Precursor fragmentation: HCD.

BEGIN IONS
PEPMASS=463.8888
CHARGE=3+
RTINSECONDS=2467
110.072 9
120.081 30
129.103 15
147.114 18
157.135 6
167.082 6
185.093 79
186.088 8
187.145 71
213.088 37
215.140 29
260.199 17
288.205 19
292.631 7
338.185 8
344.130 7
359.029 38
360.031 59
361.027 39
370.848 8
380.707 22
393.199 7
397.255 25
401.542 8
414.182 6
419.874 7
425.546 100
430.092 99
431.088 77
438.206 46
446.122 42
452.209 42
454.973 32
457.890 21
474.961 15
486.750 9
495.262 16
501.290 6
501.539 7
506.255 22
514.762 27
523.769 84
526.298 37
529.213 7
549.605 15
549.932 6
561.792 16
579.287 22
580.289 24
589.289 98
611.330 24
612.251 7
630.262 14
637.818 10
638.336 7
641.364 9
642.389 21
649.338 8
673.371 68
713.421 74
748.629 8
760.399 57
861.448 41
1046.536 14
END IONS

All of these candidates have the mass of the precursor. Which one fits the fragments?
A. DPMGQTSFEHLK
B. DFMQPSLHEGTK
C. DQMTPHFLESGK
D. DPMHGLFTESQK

Choice A, DPMGQTSFEHLK. Matched b and y fragment ions: 17 for A, 2 for B, 2 for C and 7 for D.

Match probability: 0.99
Explained peaks: 425.546: y11+++, 589.289: y10++, 523.769: y9++, 185.093: a2, 673.371: y5, 760.399: y6, 861.448: y7, 213.088: b2, 526.298: y4, 120.081: immonium F, 514.762: y9-H2O++, 397.255: y3, 580.289: y10-H2O++, 380.707: y6++, 457.890: prec-H2O+++, 147.114: y1, 260.199: y2, 495.262: y8++, 129.103: y1-H2O, 630.262: b6, 1046.536: y9, 637.818: y11++, 486.750: y8-NH3++, 110.072: immonium H, 186.088: internal GQ, 393.199: y10+++, 612.251: b6-H2O, 344.130: b3, 529.213: b5, 414.182: internal FEH